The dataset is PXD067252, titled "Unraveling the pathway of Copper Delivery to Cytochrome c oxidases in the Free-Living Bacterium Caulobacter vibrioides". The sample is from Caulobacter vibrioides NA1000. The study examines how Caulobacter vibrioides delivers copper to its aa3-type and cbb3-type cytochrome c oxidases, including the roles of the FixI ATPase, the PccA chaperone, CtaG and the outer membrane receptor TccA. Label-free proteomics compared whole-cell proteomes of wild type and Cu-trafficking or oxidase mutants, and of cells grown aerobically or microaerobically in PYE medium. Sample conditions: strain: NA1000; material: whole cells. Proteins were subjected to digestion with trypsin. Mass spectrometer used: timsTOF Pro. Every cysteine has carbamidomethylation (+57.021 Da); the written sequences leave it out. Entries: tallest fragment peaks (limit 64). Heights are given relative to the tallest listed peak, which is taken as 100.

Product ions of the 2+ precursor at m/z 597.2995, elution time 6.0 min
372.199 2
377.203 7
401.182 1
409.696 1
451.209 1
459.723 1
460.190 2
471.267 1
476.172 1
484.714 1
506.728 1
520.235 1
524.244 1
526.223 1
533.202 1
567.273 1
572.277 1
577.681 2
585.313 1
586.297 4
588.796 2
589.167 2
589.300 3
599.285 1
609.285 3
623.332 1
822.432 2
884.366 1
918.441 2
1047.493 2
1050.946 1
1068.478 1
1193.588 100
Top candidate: KRGENTMTEK
Confidence: probable
Precursor mass error: -2.2 ppm
Explained intensity: 79%
Bonds covered: 5 of 9
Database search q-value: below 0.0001
Order not shown by the fragments: K1-E4, T6-M7
Assignments:
377.20  y3
609.29  y5
471.27  b4
585.31  b5
918.44  b8
459.72  b8++
1047.49  b9
524.24  b9++
451.21  b8-NH3++
588.80  precursor-NH3++
1193.59  precursor